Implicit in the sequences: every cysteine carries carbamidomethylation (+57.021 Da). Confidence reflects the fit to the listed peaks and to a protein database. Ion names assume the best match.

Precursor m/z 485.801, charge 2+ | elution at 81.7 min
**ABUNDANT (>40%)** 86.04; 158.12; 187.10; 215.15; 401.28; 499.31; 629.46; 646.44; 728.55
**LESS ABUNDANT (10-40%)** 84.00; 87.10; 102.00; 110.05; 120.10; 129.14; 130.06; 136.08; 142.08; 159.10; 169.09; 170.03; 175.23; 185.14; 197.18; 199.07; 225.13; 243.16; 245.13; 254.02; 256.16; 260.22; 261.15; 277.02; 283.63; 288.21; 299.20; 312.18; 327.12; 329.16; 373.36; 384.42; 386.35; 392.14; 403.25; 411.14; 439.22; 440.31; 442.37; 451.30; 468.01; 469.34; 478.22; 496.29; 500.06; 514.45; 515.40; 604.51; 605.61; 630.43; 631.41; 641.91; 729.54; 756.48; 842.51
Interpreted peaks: 86.04 -> imm(L/I) | 175.23 -> y1 | 215.15 -> a2 | 225.13 -> b2-H2O | 243.16 -> b2 | 288.21 -> y2 | 401.28 -> y3 | 439.22 -> b4-H2O | 514.45 -> y4 | 629.46 -> y5 | 630.43 -> y5 iso1 | 728.55 -> y6 | 729.54 -> y6 iso1
Proposed sequence: ELVDLLLR [99%]
Calculated monoisotopic mass: 969.5859 Da
Matched intensity: 33%
Protein's organism: Toxoplasma gondii
Neutral mass: 969.587 Da

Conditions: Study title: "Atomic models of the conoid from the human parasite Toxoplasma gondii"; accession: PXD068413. The biological material was derived from Toxoplasma gondii. Isolated conoid preparation run on 12% Bis-Tris SDS-PAGE, lanes cut into three sections and pooled, in-gel trypsin digestion; 2 h gradient on C18 CSH nanocolumn, Orbitrap Eclipse OT-IT-HCD. Proteins were digested with trypsin. Spectrometer: Orbitrap Eclipse. Fragment masses are of low resolution, good to about 0.5 m/z.